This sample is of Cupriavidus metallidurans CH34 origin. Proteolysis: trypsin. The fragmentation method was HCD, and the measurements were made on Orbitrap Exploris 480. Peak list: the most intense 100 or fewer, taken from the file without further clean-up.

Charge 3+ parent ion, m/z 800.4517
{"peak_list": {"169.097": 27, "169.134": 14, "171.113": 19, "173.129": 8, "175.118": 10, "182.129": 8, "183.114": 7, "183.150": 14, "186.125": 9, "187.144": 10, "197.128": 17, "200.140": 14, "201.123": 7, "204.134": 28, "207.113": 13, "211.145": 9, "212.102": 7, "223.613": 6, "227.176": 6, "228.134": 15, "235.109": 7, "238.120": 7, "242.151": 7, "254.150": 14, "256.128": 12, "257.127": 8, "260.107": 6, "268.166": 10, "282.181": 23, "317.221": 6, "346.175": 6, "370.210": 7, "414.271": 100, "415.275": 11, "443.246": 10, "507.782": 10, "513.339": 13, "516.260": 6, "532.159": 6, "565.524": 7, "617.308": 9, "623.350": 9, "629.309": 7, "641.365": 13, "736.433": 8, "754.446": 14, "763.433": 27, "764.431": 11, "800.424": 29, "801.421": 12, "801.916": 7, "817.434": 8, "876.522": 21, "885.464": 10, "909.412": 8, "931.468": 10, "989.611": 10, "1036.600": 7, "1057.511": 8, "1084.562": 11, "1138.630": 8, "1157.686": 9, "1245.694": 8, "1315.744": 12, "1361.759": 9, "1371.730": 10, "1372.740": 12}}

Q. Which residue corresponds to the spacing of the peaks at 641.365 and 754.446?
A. Taking the difference yields 113.081, in agreement with leucine or isoleucine (L/I), residue mass 113.084.

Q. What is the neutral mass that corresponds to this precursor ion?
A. In daltons, 2398.333, from (m/z − 1.00728) × 3.

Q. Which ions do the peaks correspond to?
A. 204.134 = y2, 317.221 = y3, 414.271 = y4, 513.339 = y5, 763.433 = y7, 876.522 = y8, 989.611 = y9, 1157.686 = y11, 1315.744 = y13, 171.113 = b2, 641.365 = b6, 754.446 = b7, 1084.562 = b10, 186.125 = y2-18, 254.150 = b3-18, 623.350 = b6-18, 736.433 = b7-18, 169.097 = internal PA, 169.134 = internal VP-28, 173.129 = internal LS-28, 183.114 = internal LS-18, 183.150 = internal PL-28, 197.128 = internal VP, 201.123 = internal LS, 211.145 = internal PL, 227.176 = internal LL, 238.120 = internal ASP-18, 242.151 = internal IQ, 256.128 = internal ASP, 257.127 = internal QQ, 260.107 = internal MQ, 268.166 = internal PLG, 282.181 = internal PAL, 370.210 = internal IQQ, 415.275 = y4 M+1, 764.431 = y7 M+1

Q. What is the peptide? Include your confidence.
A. VATIQQIMQAASPALLSYVPLGK - confident

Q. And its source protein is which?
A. DUF2252 domain-containing protein (Rmet_3960, Q1LG98), residues 278 to 300.

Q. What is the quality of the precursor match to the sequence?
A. The error is +1.6 ppm relative to the theoretical m/z of 800.4504.

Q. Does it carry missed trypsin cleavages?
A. Zero missed sites.

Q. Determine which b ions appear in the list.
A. b2, b6, b7 and b10.